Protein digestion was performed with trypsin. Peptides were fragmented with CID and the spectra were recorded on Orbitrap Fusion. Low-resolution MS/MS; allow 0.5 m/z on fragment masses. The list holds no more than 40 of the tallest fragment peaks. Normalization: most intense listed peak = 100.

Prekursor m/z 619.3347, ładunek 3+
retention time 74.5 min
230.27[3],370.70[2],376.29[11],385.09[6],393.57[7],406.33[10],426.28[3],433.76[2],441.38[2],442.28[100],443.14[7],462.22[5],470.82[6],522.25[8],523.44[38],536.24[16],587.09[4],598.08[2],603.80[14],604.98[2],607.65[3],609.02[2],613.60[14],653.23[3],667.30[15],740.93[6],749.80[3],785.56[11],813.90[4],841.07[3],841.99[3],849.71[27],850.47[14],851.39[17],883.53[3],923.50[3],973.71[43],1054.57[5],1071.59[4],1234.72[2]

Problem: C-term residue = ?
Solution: Residue: lysine (K).

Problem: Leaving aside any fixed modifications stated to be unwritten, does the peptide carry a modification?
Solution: Yes. Present: a TMT 6/10/11-plex tag on the N-terminus and a TMT 6/10/11-plex tag on K12.

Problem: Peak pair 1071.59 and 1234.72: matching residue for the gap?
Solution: The interval measures 163.13 and matches tyrosine (Y), residue mass 163.06.

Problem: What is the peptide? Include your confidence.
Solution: [+229.1629]-GRPNNDGMYVFK[+229.1629]
Confidence: 99%
Competing matches: n/a

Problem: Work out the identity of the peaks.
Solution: 376.29 y_1, 426.28 b_2-NH3, 442.28 b_6(2+), 470.82 b_7(2+), 523.44 y_2, 536.24 b_8(2+), 609.02 b_9-H2O(2+), 613.60 precursor-H2O(3+), 667.30 b_10(2+), 740.93 b_11(2+), 785.56 y_4, 883.53 b_6, 923.50 b_7-NH3, 973.71 y_6, 1054.57 b_8-NH3, 1071.59 b_8, 1234.72 b_9

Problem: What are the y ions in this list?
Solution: y1, y2, y4 and y6.

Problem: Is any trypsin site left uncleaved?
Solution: Zero missed sites.

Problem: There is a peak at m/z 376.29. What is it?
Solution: The ion y_1 gives the peak at m/z 376.29; it corresponds to the last residue (K), charge 1+.

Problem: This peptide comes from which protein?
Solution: Radial spoke head 1 (PAPYR_1318, A0ABQ8UUT9), residues 166 to 177.